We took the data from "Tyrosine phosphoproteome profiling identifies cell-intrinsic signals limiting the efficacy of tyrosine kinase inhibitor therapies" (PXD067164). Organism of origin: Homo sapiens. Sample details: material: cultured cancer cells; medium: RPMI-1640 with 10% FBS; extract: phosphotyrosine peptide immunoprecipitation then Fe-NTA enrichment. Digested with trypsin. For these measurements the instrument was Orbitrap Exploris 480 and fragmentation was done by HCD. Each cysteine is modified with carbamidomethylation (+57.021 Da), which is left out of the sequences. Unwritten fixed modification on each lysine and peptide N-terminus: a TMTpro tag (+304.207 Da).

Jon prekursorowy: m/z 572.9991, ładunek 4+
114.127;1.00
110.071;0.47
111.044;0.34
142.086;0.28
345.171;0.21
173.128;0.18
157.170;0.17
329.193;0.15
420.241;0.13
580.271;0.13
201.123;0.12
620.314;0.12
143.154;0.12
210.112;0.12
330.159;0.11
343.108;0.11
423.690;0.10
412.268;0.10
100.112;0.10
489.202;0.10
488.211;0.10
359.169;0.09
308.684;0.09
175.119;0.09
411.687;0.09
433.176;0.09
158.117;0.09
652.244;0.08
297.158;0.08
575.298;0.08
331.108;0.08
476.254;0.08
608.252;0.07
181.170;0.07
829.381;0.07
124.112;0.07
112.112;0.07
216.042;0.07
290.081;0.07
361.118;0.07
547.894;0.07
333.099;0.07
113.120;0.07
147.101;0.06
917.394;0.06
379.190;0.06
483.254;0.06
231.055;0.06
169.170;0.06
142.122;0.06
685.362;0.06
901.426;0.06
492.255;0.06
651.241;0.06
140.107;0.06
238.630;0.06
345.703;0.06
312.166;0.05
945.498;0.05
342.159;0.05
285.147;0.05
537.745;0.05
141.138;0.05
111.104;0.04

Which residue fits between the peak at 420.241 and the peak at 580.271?
With a residue mass of 160.031, cysteine (C) with carbamidomethylation matches the gap of 160.030.

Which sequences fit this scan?
DCHEEVY(ph)AGSHQYPGR [firm]

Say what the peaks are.
110.071 [imm H], 175.119 [y1+], 216.042 [imm Y(ph)], 312.166 [y3-NH3+], 329.193 [y3+], 359.169 [b3++], 379.190 [y6++], 420.241 [b1+], 423.690 [b4++], 488.211 [b5++], 492.255 [y4+], 537.745 [b6++], 580.271 [b2+], 608.252 [y10++], 620.314 [y5+], 901.426 [y8+]

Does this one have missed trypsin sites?
No missed sites.

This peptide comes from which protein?
Golgi resident protein GCP60 (ACBD3, Q9H3P7), residues 486 to 501.